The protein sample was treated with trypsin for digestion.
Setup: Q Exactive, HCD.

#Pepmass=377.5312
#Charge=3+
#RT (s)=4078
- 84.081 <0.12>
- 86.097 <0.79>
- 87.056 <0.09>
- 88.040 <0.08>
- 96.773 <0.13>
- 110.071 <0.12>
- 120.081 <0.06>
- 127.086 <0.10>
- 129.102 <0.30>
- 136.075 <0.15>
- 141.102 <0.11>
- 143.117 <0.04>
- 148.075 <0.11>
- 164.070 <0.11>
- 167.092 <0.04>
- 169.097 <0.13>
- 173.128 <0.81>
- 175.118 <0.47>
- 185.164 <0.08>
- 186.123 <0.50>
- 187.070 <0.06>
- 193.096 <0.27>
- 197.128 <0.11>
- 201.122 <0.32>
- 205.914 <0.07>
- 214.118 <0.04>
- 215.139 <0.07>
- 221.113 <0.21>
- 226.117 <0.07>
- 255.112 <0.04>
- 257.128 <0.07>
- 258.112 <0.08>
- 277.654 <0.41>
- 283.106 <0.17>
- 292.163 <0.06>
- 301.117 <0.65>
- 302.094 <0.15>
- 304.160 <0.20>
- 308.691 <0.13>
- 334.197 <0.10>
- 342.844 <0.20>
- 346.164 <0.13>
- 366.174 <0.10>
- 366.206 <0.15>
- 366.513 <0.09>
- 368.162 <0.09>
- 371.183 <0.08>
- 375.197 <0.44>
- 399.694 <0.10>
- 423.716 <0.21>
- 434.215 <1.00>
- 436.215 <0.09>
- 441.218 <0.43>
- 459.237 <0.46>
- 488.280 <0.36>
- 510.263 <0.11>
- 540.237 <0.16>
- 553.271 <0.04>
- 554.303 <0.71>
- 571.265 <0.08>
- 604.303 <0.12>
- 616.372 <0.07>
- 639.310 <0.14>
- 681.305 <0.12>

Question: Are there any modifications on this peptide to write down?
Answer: Negative.

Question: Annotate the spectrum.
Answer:
  175.118 y1 +R
  304.160 y2 +E
  375.197 y3 +A
  488.280 y4 +L
  616.372 y5 +K
  308.691 y5^2+
  366.206 y6^2+ +D
  423.716 y7^2+ +D
  459.237 y8^2+ +A
  214.118 b2 +NV
  87.056 a1
  186.123 a2
  302.094 int. ADD
  84.081 imm. K-NH3
  86.097 imm. L/I
  88.040 imm. D

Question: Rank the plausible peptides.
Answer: NVADDKLAER (almost certain)

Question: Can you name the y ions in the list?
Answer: y1, y2, y3, y4, y5, y6, y7 and y8.

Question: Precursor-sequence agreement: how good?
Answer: By calculation the m/z is 377.5315, which means an error of -0.9 ppm.